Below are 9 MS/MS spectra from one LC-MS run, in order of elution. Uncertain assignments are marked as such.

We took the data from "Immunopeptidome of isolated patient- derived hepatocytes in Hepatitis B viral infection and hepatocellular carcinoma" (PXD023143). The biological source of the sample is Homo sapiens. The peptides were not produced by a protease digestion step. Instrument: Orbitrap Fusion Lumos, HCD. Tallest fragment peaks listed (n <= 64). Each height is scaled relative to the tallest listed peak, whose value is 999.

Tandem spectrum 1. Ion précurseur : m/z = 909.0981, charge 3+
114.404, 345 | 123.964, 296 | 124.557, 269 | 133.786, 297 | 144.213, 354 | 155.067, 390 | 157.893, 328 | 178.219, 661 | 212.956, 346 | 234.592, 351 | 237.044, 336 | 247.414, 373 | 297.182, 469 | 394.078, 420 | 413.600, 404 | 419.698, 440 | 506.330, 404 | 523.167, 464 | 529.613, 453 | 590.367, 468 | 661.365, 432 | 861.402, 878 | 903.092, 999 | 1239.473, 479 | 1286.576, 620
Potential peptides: unassigned

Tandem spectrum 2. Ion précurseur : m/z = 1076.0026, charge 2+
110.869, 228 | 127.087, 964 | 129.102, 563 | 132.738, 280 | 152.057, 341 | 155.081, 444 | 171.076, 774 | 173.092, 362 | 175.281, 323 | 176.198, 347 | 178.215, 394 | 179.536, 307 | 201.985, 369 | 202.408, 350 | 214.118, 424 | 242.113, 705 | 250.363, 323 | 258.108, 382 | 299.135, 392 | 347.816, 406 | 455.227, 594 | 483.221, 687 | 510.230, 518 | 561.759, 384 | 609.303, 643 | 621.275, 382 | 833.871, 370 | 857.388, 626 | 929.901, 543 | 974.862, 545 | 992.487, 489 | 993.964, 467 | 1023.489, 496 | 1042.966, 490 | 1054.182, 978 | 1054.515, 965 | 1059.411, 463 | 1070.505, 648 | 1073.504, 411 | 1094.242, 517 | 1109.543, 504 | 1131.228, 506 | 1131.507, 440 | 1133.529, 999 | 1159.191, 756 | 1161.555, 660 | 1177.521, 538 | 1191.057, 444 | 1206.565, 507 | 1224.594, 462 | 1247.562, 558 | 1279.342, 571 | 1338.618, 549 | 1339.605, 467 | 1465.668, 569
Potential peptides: not identified

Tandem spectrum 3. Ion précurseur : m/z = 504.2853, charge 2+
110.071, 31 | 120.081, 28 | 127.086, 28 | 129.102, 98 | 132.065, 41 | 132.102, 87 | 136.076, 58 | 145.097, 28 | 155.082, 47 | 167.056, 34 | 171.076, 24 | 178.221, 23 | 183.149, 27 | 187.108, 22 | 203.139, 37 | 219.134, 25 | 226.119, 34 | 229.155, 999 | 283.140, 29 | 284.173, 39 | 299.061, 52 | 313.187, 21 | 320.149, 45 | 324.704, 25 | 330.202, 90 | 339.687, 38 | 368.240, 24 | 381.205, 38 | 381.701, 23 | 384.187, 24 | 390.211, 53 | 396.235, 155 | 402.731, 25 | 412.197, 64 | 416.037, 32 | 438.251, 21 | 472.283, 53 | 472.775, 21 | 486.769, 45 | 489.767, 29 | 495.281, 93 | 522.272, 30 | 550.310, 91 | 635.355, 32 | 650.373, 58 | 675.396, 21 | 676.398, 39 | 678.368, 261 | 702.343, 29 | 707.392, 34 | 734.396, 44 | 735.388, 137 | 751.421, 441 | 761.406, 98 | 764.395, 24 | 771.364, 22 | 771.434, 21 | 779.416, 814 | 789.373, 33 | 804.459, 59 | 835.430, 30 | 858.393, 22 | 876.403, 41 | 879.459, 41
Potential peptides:
  RPAAPGQTPL: probable, 90%
Peak identities: 229.155 [y2], 779.416 [b8], 751.421 [a8], 678.368 [b7], 396.235 [b4], 761.406 [b8-H2O], 495.281 [parent-H2O^2], 550.310 [b6], 330.202 [y3], 132.102 [y1], 650.373 [a7], 390.211 [b8^2], 155.082 [PG internal], 381.205 [b8-H2O^2], 339.687 [b7^2], 226.119 [APG internal], 283.140 [PGQ internal], 127.086 [PG-CO internal], 384.187 [PGQT internal], 368.240 [a4], 381.701 [b8-NH3^2]
Likely interfering peptide: ATAELIM[+15.9949]SR, charge 2, m/z 504.26; its peaks: 522.272 [y4], 635.355 [y5], 764.395 [y6], 835.430 [y7]

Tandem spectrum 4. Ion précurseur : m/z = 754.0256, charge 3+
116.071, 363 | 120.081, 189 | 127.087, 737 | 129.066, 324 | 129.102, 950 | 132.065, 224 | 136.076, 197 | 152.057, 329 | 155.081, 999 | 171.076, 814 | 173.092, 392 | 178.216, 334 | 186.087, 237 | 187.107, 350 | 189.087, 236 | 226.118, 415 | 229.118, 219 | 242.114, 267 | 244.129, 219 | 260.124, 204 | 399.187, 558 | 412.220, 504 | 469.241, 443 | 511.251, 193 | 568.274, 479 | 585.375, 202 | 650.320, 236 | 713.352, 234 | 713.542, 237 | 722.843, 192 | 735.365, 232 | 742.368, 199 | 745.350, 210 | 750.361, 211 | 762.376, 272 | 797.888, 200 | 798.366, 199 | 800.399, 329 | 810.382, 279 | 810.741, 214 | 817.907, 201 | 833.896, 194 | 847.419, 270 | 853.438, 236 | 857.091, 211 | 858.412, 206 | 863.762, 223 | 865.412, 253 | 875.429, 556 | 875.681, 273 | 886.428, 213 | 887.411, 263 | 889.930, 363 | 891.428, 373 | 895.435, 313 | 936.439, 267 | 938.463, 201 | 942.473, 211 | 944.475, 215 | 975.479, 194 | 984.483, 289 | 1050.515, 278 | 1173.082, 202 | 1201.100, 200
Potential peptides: no confident match

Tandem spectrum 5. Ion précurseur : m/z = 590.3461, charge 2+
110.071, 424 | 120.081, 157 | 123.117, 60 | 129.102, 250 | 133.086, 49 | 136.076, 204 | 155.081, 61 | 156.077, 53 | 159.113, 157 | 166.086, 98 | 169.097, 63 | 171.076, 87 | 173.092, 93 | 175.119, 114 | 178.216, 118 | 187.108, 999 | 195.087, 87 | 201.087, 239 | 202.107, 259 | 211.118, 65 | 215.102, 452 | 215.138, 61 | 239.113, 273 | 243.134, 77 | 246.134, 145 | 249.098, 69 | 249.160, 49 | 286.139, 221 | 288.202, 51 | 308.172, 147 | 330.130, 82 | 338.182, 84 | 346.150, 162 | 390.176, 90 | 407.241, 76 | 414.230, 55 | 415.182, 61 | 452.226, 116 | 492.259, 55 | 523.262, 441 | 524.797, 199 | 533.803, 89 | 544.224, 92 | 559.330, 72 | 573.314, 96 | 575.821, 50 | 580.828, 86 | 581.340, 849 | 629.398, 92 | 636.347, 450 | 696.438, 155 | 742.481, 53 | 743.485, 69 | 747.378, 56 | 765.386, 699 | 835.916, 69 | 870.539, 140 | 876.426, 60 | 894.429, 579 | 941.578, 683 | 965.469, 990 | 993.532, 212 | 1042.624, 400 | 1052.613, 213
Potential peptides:
  HTAQIEIVRL: confident, 99%
Peak identities: 581.340 [parent-H2O^2], 941.578 [y8], 110.071 [imm H], 1042.624 [y9], 239.113 [b2], 524.797 [b9^2], 870.539 [y7], 629.398 [y5], 211.118 [a2], 742.481 [y6], 288.202 [y2]

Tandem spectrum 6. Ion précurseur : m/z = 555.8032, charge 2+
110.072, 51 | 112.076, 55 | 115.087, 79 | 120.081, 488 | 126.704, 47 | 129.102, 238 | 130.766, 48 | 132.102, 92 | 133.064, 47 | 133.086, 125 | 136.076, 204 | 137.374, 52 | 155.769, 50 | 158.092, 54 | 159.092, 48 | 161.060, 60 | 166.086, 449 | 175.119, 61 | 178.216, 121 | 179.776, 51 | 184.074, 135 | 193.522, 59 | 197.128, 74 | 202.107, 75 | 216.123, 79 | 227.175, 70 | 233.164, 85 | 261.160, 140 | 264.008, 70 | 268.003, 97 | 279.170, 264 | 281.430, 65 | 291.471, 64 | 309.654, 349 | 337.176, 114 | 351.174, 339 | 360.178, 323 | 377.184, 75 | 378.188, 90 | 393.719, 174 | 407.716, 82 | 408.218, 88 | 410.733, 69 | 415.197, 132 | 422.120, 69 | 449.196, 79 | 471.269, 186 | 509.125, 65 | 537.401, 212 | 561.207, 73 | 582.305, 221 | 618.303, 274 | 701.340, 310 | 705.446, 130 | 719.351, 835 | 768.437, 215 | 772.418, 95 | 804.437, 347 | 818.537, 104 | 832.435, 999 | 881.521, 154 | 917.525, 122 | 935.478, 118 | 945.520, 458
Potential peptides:
  RSNIM[+15.9949]TLLF: probable, 95%
Peak identities: 832.435 [b7], 719.351 [b6], 120.081 [imm F], 945.520 [b8], 166.086 [y1], 309.654 [b5^2], 804.437 [a7], 351.174 [b6-H2O^2], 360.178 [b6^2], 701.340 [b6-H2O], 618.303 [b5], 279.170 [y2], 768.437 [b7-CH4SO], 471.269 [b4], 881.521 [b8-CH4SO], 261.160 [y2-H2O], 917.525 [a8], 407.716 [b7-H2O^2], 227.175 [LL internal]

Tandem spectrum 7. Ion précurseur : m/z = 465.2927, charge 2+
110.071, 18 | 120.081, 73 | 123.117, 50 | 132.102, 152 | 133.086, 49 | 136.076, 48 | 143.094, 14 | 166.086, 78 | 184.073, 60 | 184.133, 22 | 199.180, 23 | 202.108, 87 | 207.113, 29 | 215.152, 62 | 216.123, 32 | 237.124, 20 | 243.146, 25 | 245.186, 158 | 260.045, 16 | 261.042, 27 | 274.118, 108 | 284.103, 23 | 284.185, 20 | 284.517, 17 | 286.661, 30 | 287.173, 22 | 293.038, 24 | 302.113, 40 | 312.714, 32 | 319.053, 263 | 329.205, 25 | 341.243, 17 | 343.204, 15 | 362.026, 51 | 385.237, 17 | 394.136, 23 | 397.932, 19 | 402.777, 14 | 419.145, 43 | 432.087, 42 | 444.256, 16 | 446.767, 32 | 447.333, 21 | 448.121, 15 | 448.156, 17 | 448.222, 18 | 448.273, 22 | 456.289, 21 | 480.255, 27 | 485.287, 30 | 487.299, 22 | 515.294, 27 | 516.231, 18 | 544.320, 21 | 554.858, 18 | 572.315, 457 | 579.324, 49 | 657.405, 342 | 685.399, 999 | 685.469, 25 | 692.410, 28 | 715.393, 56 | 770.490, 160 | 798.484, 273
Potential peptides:
  RSSIAGLLL: probable, 85%
Peak identities: 685.399 [b7], 572.315 [b6], 657.405 [a7], 798.484 [b8], 770.490 [a8], 245.186 [y2], 132.102 [y1], 286.661 [b6^2], 515.294 [b5], 487.299 [a5], 456.289 [parent-H2O^2], 544.320 [a6], 444.256 [b4], 343.204 [b7^2]

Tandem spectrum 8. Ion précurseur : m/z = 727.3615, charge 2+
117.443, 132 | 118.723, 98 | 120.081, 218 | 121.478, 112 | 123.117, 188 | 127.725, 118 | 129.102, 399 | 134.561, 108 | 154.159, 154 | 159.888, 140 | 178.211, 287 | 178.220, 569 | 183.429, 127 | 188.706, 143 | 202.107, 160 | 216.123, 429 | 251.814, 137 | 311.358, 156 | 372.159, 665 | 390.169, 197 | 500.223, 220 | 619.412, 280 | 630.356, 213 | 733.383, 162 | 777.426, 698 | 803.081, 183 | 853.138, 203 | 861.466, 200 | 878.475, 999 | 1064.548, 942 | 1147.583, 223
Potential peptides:
  EIM[+15.9949]WTFNDILR: probable, 90%
Peak identities: 878.475 [y7], 1064.548 [y8], 777.426 [y6], 372.159 [b3-H2O], 1147.583 [y9-CH4SO], 120.081 [imm F], 630.356 [y5], 390.169 [b3]

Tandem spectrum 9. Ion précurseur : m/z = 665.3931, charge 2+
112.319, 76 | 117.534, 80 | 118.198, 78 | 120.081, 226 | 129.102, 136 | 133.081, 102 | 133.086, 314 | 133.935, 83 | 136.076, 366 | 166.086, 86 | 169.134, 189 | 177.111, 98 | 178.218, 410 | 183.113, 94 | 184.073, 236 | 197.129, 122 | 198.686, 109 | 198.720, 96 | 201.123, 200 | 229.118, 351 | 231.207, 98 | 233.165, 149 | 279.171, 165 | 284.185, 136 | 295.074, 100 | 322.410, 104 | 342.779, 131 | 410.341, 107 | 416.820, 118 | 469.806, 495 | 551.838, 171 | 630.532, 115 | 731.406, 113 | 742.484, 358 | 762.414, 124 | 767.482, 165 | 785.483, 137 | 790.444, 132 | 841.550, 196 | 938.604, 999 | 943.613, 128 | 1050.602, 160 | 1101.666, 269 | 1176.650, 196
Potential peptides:
  EVYPVELLLVR: probable, 90%
Peak identities: 938.604 [y8], 469.806 [y8^2], 136.076 [imm Y], 742.484 [y6], 229.118 [b2], 1101.666 [y9], 201.123 [a2], 841.550 [y7]